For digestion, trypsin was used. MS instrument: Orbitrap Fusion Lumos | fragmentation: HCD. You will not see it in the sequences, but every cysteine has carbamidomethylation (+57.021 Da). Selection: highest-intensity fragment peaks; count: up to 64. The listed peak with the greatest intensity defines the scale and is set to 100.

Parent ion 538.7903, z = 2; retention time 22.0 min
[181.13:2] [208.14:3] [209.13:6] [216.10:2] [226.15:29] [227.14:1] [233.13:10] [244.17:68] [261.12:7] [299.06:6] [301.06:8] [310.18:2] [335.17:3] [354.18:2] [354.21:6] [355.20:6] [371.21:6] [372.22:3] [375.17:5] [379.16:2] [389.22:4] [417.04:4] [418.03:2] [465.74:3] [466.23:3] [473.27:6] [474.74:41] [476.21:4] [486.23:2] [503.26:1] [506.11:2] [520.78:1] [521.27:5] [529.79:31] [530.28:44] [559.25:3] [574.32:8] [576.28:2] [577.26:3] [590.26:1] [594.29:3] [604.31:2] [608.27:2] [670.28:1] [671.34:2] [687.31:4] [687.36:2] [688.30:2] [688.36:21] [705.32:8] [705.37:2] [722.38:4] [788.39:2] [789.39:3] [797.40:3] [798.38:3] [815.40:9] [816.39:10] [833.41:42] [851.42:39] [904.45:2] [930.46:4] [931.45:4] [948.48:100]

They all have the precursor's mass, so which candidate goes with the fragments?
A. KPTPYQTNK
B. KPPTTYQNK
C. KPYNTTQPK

C fits best. Matching b and y ions: 6 for A, 8 for B and 15 for C.

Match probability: 0.99
Assigned peaks:
948.48 y(8)
244.17 y(2)
530.28 prec-NH3^2+
833.41 b(7)
474.74 y(8)^2+
851.42 y(7)
529.79 prec-H2O^2+
226.15 b(2)
688.36 y(6)
816.39 b(7)-NH3
233.13 int. PY-CO
815.40 b(7)-H2O
574.32 y(5)
705.32 int. PYNTTQ
261.12 int. PY
355.20 y(3)-NH3
473.27 y(4)
371.21 b(3)-H2O
209.13 b(2)-NH3
354.21 y(3)-H2O
375.17 int. PYN
389.22 b(3)
931.45 y(8)-NH3
476.21 int. PYNT
930.46 b(8)
372.22 y(3)
466.23 y(8)-NH3^2+
465.74 b(8)^2+
208.14 b(2)-H2O
577.26 int. PYNTT
486.23 b(4)-NH3
604.31 b(5)
216.10 int. NT
379.16 int. YNT
671.34 y(6)-NH3
227.14 y(2)-NH3
503.26 b(4)